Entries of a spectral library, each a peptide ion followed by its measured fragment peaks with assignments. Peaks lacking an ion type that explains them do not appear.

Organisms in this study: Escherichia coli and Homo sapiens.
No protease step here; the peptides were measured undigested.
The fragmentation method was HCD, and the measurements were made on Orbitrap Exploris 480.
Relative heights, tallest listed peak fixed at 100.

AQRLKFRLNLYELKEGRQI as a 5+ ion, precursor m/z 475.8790
[602.326,100] (y5)
[766.939,87] (b12++)
[136.076,76] (imm. Y)
[473.284,45] (y4)
[120.081,44] (imm. F)
[620.886,41] (b10++)
[702.418,30] (b11++)
[564.344,24] (b9++)
[422.258,23] (y7++)
[730.421,22] (y6)
[365.714,17] (y6++)
[593.669,15] (y14+++)
[568.314,13] (y9++)
[823.478,11] (b13++)
[511.629,11] (b12+++)
[132.102,10] (y1)
[584.317,9] (y5-H2O)
[472.469,9] (prec-NH3^5)
[486.776,8] (y8++)
[477.773,8] (y8-H2O++)
[414.258,7] (b10+++)
[636.364,7] (y15+++)
[356.205,6] (b3)
Chance of being right: 0.99

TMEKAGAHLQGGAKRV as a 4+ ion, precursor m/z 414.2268
[582.834,100] (y12++)
[205.100,81] (a2)
[587.363,51] (y6)
[715.421,41] (y7)
[547.314,38] (y11++)
[518.284,32] (y15+++)
[409.729,29] (prec-H2O++++)
[240.135,27] (int. EK-H2O)
[233.095,26] (b2)
[646.880,24] (y13++)
[409.979,21] (prec-H2O++++ 13C)
[431.591,20] (y13+++)
[483.284,20] (y9++)
[828.512,19] (y8)
[474.937,17] (y14+++ 13C)
[474.605,16] (y14+++)
[110.071,14] (imm. H)
[322.527,13] (y9+++)
[389.220,13] (y15++++ 13C)
[388.967,11] (y15++++)
[711.402,11] (y14++)
[358.214,10] (y7++)
[349.703,10] (y7-NH3++)
[574.322,8] (y12-NH3++)
[698.399,8] (y7-NH3)
[261.092,7] (int. ME)
[530.344,7] (y5)
[402.284,7] (y3)
[337.163,6] (int. AGAH)
[473.319,6] (y4)
[274.188,5] (y2)
[450.246,5] (int. AHLQ)
[388.894,5] (y12+++)
[365.215,5] (y11+++)
[266.125,4] (int. GAH)
[258.145,4] (int. EK)
[215.086,4] (b2-H2O)
[518.807,4] (y10++)
[538.806,3] (y11-NH3++)
Chance of being right: 0.99

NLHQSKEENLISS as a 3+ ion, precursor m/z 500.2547
[193.082,100] (y2)
[110.071,51] (imm. H)
[597.303,48] (b10++)
[175.071,43] (y2-H2O)
[200.140,42] (a2)
[540.759,34] (b9++)
[532.242,25] (b9-NH3++)
[588.786,25] (b10-NH3++)
[580.281,22] (b5)
[365.194,21] (b3)
[966.466,16] (b8)
[483.739,15] (b8++)
[493.250,14] (b4)
[228.135,12] (b2)
[588.295,10] (b10-H2O++)
[347.182,9] (b3-H2O)
[1080.513,9] (b9)
[949.432,8] (b8-NH3)
[708.385,8] (b6)
[475.221,7] (b8-NH3++)
[837.428,7] (b7)
[645.332,7] (b11-NH3++)
[1193.591,7] (b10)
Chance of being right: 0.99

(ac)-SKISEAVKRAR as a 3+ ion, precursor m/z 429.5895
[515.312,100] (y9++)
[458.770,88] (y8++)
[579.359,14] (y10++)
[350.733,10] (y6++)
[240.134,8] (b2-H2O)
[423.586,8] (prec-H2O+++)
[258.145,8] (b2)
[353.220,7] (b3-H2O)
[175.120,7] (y1)
[450.259,7] (y8-NH3++)
[384.248,7] (y3-H2O)
[506.801,6] (y9-NH3++)
[415.255,6] (y7++)
[386.577,5] (y10+++)
[513.325,5] (y4-NH3)
[371.230,5] (b3)
Chance of being right: 0.99